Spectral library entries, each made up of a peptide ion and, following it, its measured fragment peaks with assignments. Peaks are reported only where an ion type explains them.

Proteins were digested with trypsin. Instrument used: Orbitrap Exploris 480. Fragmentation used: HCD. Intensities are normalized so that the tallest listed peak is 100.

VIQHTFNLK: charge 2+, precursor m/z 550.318
110.071 -- 30.0 [imm H]
120.080 -- 10.8 [imm F]
129.102 -- 38.9 [y1-18]
130.086 -- 21.5 [y1-17]
147.112 -- 37.6 [y1]
185.165 -- 100.0 [a2]
213.160 -- 20.6 [b2]
221.103 -- 5.4 [internal HT-18]
239.114 -- 6.9 [internal HT]
242.150 -- 7.0 [internal IQ]
260.197 -- 11.2 [y2]
266.124 -- 6.4 [internal QH]
341.219 -- 5.4 [b3]
363.166 -- 5.2 [internal TFN]
371.205 -- 4.7 [y6-18^2]
374.240 -- 9.3 [y3]
380.211 -- 14.0 [y6^2]
435.234 -- 33.8 [y7-18^2]
435.728 -- 35.9 [y7-17^2]
444.240 -- 8.4 [y7^2]
450.281 -- 4.3 [a4]
478.277 -- 5.1 [b4]
500.224 -- 5.8 [internal HTFN]
500.782 -- 21.6 [y8^2]
521.307 -- 18.8 [y4]
579.325 -- 6.3 [b5]
622.355 -- 38.9 [y5]
726.394 -- 4.4 [b6]
759.413 -- 55.6 [y6]
840.437 -- 14.3 [b7]
869.463 -- 12.7 [y7-18]
870.447 -- 33.3 [y7-17]
887.471 -- 32.4 [y7]
1000.556 -- 5.5 [y8]
Conf.: firm, 99%

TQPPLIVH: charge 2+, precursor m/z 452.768
110.071 -- 18.8 [imm H]
156.076 -- 34.1 [y1]
183.149 -- 3.9 [internal PL-28]
195.113 -- 3.8 [internal PP]
202.118 -- 13.8 [a2]
211.144 -- 9.0 [internal PL]
212.103 -- 5.1 [b2-18]
213.087 -- 4.5 [b2-17]
230.113 -- 57.1 [b2]
255.145 -- 17.5 [y2]
289.686 -- 16.3 [y5^2]
308.197 -- 19.3 [internal PPL]
324.228 -- 12.6 [internal PLI]
338.212 -- 40.4 [y6^2]
368.228 -- 8.8 [y3]
421.280 -- 52.2 [internal PPLI]
423.296 -- 8.9 [internal PLIV]
481.313 -- 5.3 [y4]
520.348 -- 33.4 [internal PPLIV]
578.364 -- 34.2 [y5]
675.418 -- 100.0 [y6]
Conf.: firm, 99%